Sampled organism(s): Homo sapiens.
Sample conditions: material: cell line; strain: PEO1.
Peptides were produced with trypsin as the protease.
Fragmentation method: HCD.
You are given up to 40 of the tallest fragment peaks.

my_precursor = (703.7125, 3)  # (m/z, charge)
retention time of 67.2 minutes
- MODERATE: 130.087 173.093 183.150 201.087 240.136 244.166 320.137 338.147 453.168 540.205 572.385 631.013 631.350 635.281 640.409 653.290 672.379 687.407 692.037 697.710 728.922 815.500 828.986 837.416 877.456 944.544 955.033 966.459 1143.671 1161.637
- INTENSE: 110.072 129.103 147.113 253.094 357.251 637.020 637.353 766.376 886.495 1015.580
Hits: {"AEHDSILAEKAEKDSKPIK": 0.99}
Elemental formula: C91H153N25O32; Calculated monoisotopic mass: 2108.1113 Da; Explained intensity: 87%; Backbone bonds with an ion: 15 of 18; From protein: Threonine--tRNA ligase 1, cytoplasmic (TARS1, P26639); Neutral mass: 2108.116 Da
Assignments: 147.11: y1, 357.25: y3, 572.39: y5, 687.41: y6, 815.50: y7, 944.54: y8, 1015.58: y9, 1143.67: y10, 672.38: y12(2+), 728.92: y13(2+), 828.99: y15(2+), 886.50: y16(2+), 955.03: y17(2+), 637.02: y17(3+), 201.09: b2, 338.15: b3, 453.17: b4, 540.21: b5, 653.29: b6, 766.38: b7, 837.42: b8, 966.46: b9, 129.10: y1-H2O, 130.09: y1-NH3, 320.14: b3-H2O, 635.28: b6-H2O, 173.09: a2, 697.71: parent-H2O(3+), 253.09: int HD, 110.07: imm H, 637.35: y17(3+) 13C